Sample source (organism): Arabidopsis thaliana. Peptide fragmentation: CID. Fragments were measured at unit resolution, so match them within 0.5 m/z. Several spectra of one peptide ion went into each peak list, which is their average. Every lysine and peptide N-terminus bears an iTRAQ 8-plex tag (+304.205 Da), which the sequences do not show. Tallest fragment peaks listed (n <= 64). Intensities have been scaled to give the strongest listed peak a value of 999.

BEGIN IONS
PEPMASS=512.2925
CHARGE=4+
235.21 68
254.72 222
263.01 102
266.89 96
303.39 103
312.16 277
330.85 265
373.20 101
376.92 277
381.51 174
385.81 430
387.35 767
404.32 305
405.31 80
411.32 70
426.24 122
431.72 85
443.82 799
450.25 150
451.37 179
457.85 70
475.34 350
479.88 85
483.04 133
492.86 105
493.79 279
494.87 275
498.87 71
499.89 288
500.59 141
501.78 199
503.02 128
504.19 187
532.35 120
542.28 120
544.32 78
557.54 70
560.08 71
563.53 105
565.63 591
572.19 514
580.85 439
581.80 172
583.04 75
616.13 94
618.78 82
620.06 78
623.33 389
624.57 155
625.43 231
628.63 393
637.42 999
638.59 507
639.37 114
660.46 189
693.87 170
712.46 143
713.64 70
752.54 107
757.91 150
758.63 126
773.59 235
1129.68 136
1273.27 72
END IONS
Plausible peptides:
- VQQLLQDFFN(deam)GK: confident, 99%
Modified residues: deamidation on N10
Calculated mass: 2045.1407 Da
Intensity explained: 50%
Cleavages seen: 10 of 11
Ions assigned: 451.37 is y1, 254.72 is y2^2, 623.33 is y3, 385.81 is y4^2, 580.85 is y7^2, 637.42 is y8^2, 693.87 is y9^2, 757.91 is y10^2, 404.32 is b1, 532.35 is b2, 266.89 is b2^2, 660.46 is b3, 330.85 is b3^2, 773.59 is b4, 387.35 is b4^2, 443.82 is b5^2, 1129.68 is b7, 565.63 is b7^2, 712.46 is b9^2, 752.54 is y4-H2O, 498.87 is b6-H2O^2, 405.31 is b1+i